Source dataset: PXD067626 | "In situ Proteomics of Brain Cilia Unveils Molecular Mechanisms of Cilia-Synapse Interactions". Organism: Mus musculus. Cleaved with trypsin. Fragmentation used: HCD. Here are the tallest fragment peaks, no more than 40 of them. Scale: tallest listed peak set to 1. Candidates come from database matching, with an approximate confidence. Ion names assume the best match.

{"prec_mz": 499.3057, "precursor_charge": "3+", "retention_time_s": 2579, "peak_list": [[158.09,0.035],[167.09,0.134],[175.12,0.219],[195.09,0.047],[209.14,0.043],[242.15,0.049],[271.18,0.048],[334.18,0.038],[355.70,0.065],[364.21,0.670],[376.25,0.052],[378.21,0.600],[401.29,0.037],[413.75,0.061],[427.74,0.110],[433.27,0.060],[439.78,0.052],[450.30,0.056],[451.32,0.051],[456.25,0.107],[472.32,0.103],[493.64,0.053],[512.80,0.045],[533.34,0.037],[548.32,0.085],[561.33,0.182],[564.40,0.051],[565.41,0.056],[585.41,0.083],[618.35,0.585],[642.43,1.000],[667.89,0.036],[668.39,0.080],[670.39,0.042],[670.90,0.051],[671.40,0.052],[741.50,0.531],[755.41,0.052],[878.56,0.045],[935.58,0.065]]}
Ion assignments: 175.12 [y1 +R], 401.29 [y3 +LL], 472.32 [y4 +A], 585.41 [y5 +L], 642.43 [y6 +G], 741.50 [y7 +V], 878.56 [y8 +H], 439.78 [y8(2+)], 935.58 [y9 +G], 376.25 [b1 +[+304.2071]-A], 433.27 [b2 +G], 561.33 [b3 +Q], 618.35 [b4 +G], 755.41 [b5 +H], 378.21 [b5(2+)], 427.74 [b6(2+) +V], 456.25 [b7(2+) +G], 512.80 [b8(2+) +L], 548.32 [b9(2+) +A], 158.09 [y1-NH3], 271.18 [y2-NH3], 533.34 [a3], 167.09 [internal-GH-CO], 195.09 [internal-GH], 242.15 [internal-GLA]
Likeliest peptide: [+304.2071]-AGQGHVGLALLR
Estimated confidence: 99%
Next best: none
Elemental formula: C60[13C]7H115N19[15N]2O17; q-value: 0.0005; Protein's organism: Mus musculus; Neutral mass: 1494.895 Da